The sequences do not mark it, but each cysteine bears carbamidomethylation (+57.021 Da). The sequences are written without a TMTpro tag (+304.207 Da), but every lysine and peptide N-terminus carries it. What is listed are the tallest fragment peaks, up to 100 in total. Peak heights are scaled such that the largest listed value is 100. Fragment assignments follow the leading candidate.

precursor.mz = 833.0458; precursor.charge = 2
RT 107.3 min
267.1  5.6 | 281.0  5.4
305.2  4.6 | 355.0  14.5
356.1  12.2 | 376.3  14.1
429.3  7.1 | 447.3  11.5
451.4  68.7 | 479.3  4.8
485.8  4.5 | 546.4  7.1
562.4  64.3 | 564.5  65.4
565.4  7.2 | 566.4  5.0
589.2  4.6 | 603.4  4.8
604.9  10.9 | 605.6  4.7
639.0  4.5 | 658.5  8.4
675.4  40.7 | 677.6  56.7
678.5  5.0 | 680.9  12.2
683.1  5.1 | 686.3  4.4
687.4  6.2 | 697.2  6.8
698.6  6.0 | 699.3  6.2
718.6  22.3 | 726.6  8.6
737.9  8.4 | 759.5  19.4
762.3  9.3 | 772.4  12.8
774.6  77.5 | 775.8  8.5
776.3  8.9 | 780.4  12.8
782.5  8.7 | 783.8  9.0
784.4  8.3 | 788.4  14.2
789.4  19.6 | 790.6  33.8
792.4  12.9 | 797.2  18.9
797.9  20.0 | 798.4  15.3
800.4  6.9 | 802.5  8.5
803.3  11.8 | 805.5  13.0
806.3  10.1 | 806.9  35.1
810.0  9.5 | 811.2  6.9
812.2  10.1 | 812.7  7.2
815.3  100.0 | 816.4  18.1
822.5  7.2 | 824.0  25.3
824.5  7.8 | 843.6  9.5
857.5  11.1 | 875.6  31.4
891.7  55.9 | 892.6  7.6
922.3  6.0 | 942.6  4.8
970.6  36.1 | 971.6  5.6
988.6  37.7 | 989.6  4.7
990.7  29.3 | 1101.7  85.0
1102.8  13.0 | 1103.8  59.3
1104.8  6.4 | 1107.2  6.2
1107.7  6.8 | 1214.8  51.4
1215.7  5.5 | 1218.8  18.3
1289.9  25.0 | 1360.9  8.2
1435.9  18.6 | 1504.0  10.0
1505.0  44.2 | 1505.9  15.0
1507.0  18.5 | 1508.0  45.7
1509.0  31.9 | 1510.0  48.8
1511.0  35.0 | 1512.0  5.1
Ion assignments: b1 at 376.3 | b2-18 at 429.3 | b2 at 447.3 | y1 at 451.4 | y2-18 at 546.4 | b3 at 562.4 | y2 at 564.5 | y2 13C at 565.4 | b4 at 675.4 | y3 at 677.6 | y3 13C at 678.5 | b5 at 774.6 | y4 at 790.6 | parent-18^2 at 824.0 | b6-18 at 857.5 | b6 at 875.6 | y5 at 891.7 | y5 13C at 892.6 | b7-18 at 970.6 | b7 at 988.6 | b7 13C at 989.6 | y6 at 990.7 | b8 at 1101.7 | b8 13C at 1102.8 | y7 at 1103.8 | y7 13C at 1104.8 | b9 at 1214.8 | b9 13C at 1215.7 | y8 at 1218.8 | y9 at 1289.9
Potential peptides:
  AADLVTLLLK [99%]
Modifications: only the fixed ones
Explained intensity: 50%
Backbone bonds with an ion: 9 of 9
Protein match: Helicase-like (KY5_6034, A0A291QHH6)
Position in protein: 423-432
Residues whose order the peaks leave open: none

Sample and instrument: Sample: Streptomyces formicae. Sample conditions: material: whole-cell biomass; medium: SFM agar; time: 5 days growth. Proteins were proteolysed with trypsin. Instrument: Orbitrap Eclipse, CID. MS2 resolution: low (0.5 m/z tolerance).